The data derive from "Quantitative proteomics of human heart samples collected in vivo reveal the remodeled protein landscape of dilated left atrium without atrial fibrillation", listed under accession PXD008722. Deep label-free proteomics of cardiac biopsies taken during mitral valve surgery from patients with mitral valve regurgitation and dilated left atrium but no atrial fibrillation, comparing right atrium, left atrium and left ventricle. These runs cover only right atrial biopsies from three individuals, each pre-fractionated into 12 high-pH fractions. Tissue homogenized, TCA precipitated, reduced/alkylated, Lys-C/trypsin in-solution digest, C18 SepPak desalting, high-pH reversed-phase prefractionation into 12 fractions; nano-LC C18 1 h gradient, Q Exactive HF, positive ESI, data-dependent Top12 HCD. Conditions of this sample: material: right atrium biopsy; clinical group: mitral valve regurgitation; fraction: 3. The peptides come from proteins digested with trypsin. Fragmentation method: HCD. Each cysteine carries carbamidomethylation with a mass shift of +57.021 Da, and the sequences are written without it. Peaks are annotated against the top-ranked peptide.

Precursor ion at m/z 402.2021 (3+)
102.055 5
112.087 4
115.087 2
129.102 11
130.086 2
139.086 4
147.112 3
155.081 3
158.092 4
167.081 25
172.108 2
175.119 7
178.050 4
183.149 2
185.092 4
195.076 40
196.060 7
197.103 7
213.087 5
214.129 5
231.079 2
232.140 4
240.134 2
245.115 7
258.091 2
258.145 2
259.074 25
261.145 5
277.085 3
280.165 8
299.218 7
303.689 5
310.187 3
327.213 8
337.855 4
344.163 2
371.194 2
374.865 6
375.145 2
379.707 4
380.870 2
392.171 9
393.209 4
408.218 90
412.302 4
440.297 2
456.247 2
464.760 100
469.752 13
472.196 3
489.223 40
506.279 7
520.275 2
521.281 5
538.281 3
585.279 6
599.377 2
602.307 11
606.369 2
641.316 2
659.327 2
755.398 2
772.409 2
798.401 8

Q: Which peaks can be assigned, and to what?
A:
| m/z | ion |
|---|---|
| 102.06 | a1 |
| 112.09 | imm R-NH3 |
| 158.09 | y1-NH3 |
| 175.12 | y1 |
| 213.09 | b2-CH4SO |
| 214.13 | y2-H2O |
| 232.14 | y2 |
| 245.12 | y4(2+) |
| 258.09 | int(PC) |
| 259.07 | b2-H2O |
| 277.09 | b2 |
| 327.21 | int(IGR) |
| 371.19 | y6-NH3(2+) |
| 375.15 | y3-NH3 |
| 379.71 | y6(2+) |
| 380.87 | precursor-CH4SO(3+) |
| 392.17 | y3 |
| 408.22 | y7(2+) |
| 440.30 | int(IGRI) |
| 456.25 | y8-NH3(2+) |
| 464.76 | y8(2+) |
| 472.20 | y4-NH3 |
| 489.22 | y4 |
| 506.28 | y9-CH4SO(2+) |
| 538.28 | y9(2+) |
| 585.28 | b5-H2O |
| 602.31 | y5 |
| 798.40 | y7-NH3 |

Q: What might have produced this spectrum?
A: EM[Oxidation]IGRIPCGR (99%)

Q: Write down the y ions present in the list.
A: y1, y2, y3, y4, y5, y6, y7, y8 and y9.